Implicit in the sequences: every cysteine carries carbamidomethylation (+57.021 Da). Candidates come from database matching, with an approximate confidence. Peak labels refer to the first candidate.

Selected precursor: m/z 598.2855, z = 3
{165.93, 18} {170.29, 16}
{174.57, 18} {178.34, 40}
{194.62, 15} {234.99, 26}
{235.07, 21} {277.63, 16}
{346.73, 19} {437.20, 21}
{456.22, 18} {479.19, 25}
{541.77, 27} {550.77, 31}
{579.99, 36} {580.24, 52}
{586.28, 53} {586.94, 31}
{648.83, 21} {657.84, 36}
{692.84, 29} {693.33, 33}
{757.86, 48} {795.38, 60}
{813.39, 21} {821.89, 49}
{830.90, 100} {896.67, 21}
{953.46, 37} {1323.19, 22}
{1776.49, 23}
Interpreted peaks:
y5+ 479.19
y6+ 580.24
y7+ 693.33
b9+ 953.46
b4-H2O+ 437.20
Top candidate: EPEVVDVANFLTSMGAN (0.90)
PTMs: none
Calculated mass: 1791.8349 Da
Error: -0.1 ppm
Explained intensity: 17%
Bonds covered: 4 of 16
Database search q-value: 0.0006
Measured neutral mass: 1791.835 Da
Cleavage: one end was not made by the enzyme
Order not fixed by the main ion series: E1-N9, S13-N17

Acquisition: Taxon: Staphylococcus aureus. Sample conditions: strain: USA300 JE2; material: cells; medium: tryptic soy agar with 100 mM MgCl2; time: 24 h growth; extract: streptavidin enrichment of probe-labelled proteins. The protease here was trypsin. Measured on LTQ Orbitrap (CID).